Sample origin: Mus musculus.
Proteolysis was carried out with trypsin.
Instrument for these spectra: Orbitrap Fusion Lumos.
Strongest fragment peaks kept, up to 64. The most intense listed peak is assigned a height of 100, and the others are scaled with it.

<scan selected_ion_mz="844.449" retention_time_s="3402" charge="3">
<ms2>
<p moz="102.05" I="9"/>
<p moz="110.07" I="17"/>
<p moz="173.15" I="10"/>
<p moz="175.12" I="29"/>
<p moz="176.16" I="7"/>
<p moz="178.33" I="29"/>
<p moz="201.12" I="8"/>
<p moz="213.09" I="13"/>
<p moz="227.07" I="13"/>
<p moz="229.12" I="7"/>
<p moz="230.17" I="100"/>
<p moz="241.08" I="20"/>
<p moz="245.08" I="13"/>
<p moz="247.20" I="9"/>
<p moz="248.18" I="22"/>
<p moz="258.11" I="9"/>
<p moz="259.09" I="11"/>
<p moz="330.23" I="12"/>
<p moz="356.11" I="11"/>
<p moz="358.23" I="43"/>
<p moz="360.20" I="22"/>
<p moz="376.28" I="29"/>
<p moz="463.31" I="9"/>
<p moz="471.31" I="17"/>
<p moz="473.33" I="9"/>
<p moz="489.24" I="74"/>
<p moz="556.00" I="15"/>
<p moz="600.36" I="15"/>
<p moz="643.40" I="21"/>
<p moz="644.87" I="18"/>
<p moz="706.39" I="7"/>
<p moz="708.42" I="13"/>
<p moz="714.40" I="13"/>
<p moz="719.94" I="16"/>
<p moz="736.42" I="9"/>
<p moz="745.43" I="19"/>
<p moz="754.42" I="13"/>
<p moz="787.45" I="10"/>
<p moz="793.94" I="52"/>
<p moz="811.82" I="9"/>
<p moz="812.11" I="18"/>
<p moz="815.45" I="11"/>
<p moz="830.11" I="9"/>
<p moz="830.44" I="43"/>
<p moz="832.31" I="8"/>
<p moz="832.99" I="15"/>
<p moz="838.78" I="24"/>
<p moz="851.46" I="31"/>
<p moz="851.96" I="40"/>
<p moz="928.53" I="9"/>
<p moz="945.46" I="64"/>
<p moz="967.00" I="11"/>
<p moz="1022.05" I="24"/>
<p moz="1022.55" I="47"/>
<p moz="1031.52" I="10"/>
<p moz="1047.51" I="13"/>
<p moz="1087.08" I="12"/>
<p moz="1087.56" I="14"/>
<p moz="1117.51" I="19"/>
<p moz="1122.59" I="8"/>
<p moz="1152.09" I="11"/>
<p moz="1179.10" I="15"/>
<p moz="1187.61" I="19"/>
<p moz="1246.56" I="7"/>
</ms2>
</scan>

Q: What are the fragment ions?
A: 102.05: immonium E, 175.12: y1, 201.12: internal-DI-CO, 227.07: internal-DE-H2O, 229.12: internal-DI, 230.17: intact tag, 245.08: internal-DE, 330.23: a1, 358.23: b1, 360.20: y3, 471.31: b2, 489.24: y4, 600.36: b3, 643.40: b7++, 714.40: b4, 736.42: b9++, 787.45: a5, 793.94: b10++, 815.45: b5, 830.44: y7, 838.78: precursor-NH3+++, 851.46: b11++, 851.96: b11++ isotope, 928.53: b6, 945.46: y8, 1022.05: b14++, 1022.55: b14++ isotope, 1087.56: y17++, 1117.51: y10, 1246.56: y11

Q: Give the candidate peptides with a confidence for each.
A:
1) (tmt)-QIENTLK(tmt)EGN(deam)DILDEANR [0.99]

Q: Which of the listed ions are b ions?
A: b1, b2, b3, b4, b5, b6, b7, b9, b10, b11 and b14.